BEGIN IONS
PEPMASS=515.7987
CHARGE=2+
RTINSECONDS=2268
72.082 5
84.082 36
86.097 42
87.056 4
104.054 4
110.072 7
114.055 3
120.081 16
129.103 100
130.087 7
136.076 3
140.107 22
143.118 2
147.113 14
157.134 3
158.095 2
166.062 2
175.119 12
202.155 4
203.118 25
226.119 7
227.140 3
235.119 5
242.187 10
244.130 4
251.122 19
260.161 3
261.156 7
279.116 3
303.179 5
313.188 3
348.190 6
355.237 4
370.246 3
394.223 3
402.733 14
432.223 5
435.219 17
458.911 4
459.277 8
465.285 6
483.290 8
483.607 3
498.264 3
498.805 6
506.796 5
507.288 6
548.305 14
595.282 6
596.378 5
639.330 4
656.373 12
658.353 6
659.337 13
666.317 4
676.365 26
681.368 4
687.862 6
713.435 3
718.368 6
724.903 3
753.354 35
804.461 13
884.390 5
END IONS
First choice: (ac)-ALKQISSNK [99%]
Precursor mass error: +1.0 ppm | Share of listed intensity explained: 58% | Bonds covered: 8 of 8 | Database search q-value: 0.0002 | From protein: S-formylglutathione hydrolase (ESD, P10768) | Organism: Homo sapiens | Neutral mass: 1029.583 Da | Order taken from the database: none
Fragment assignments: 147.113: y1, 261.156: y2, 348.190: y3, 435.219: y4, 548.305: y5, 676.365: y6, 804.461: y7, 402.733: y7++, 459.277: y8++, 114.055: b1, 227.140: b2, 355.237: b3, 483.290: b4, 596.378: b5, 129.103: y1-H2O, 130.087: y1-NH3, 244.130: y2-NH3, 658.353: y6-H2O, 659.337: y6-NH3, 394.223: y7-NH3++, 465.285: b4-H2O, 506.796: parent-H2O++, 507.288: parent-NH3++, 370.246: int(LKQ), 84.082: imm. K-NH3, 86.097: imm. L/I, 87.056: imm. N
Looks chimeric with: FMSAYEQR [z=2] - 175.119: y1, 279.116: b2, 303.179: y2, 432.223: y3, 595.282: y4, 753.354: y6, 884.390: y7

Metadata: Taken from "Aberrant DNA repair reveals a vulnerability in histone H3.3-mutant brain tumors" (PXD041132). The sample was obtained from Homo sapiens. Proteins were proteolysed with trypsin. The measurements used Q Exactive HF as the mass spectrometer and HCD for fragmentation.